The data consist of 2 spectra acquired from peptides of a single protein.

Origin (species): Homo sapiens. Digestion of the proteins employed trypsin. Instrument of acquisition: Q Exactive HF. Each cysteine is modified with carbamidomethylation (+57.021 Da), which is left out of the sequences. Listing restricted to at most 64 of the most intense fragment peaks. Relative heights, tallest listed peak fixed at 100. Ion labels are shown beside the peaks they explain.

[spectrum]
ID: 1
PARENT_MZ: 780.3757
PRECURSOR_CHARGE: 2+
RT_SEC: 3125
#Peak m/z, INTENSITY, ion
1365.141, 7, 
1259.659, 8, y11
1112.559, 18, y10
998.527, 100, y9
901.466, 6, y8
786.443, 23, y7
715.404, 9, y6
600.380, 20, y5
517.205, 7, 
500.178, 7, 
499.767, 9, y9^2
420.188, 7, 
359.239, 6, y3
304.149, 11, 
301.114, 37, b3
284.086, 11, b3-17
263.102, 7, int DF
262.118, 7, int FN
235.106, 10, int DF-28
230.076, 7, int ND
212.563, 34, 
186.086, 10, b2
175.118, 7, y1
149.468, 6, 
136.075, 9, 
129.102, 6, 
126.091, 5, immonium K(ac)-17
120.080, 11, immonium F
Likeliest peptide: ANDFNPDADAK[Acetyl]ALR - 0.99

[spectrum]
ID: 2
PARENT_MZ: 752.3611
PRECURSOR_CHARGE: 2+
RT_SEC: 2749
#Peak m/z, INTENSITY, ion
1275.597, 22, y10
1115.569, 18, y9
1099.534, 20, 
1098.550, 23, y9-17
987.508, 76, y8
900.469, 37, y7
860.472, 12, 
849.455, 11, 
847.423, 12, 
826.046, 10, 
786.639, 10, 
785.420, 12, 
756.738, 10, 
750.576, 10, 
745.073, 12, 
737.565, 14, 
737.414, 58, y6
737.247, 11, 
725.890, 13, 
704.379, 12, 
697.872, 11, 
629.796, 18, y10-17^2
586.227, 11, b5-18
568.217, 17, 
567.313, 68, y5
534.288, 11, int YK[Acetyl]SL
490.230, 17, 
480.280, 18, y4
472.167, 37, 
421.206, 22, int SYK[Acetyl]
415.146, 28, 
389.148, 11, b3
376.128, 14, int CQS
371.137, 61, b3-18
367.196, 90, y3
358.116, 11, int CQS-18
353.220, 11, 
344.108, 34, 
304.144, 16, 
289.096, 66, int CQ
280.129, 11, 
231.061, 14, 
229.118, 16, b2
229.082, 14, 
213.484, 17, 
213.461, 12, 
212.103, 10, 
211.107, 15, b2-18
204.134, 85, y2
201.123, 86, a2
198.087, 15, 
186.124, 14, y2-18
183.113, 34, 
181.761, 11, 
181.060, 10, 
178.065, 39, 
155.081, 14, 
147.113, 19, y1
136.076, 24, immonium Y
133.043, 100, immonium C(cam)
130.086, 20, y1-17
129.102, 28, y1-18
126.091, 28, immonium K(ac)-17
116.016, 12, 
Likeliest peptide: EVCQSYK[Acetyl]SLYGK - 0.99

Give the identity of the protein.
Annexin A6 (ANXA6, P08133).

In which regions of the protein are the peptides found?
EVCQSYKSLYGK (57-68), ANDFNPDADAKALR (360-373).

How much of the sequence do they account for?
The protein has 673 residues and they cover 26 of them (4%).